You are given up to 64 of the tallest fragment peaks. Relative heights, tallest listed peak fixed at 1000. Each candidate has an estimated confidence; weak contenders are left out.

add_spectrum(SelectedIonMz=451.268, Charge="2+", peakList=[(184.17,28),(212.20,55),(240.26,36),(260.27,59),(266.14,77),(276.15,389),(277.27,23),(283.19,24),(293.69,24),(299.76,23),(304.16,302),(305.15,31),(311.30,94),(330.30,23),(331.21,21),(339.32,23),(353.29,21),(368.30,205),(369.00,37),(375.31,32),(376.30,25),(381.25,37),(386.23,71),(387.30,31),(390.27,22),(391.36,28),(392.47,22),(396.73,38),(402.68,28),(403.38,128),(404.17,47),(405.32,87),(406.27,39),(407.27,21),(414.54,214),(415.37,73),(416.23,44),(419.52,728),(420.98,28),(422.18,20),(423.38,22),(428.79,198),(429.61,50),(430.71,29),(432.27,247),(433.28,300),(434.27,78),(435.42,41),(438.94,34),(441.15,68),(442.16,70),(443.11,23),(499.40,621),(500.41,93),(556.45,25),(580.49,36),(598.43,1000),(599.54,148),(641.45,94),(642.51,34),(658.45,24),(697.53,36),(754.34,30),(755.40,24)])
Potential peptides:
1) (cam)-M(ox)VVPAALK	likely
What each peak is: 260.27 y2+, 499.40 y5+, 598.43 y6+, 697.53 y7+, 304.16 b2+, 403.38 b3+, 276.15 a2+, 375.31 a3+, 599.54 y6+ iso1

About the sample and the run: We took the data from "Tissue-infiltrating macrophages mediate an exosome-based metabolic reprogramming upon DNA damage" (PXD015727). In terms of species, the sample is from Mus musculus. Serum-free BMDM media (24 h) concentrated with Amicon filters, 10% SDS-PAGE, lane cut into 16 slices, in-gel trypsin digestion; nLC-ESI-MS/MS on LTQ-Orbitrap XL with Easy nLC, C18 Reprosil column, water-acetonitrile gradient. Sample conditions: run type: fraction series; material: bone marrow-derived macrophage conditioned medium; medium: serum-free medium; time: 24 hours culture; extract: SDS-PAGE gel slices, in-gel trypsin digest. The proteins had been digested by trypsin. Low-resolution MS/MS; allow 0.5 m/z on fragment masses.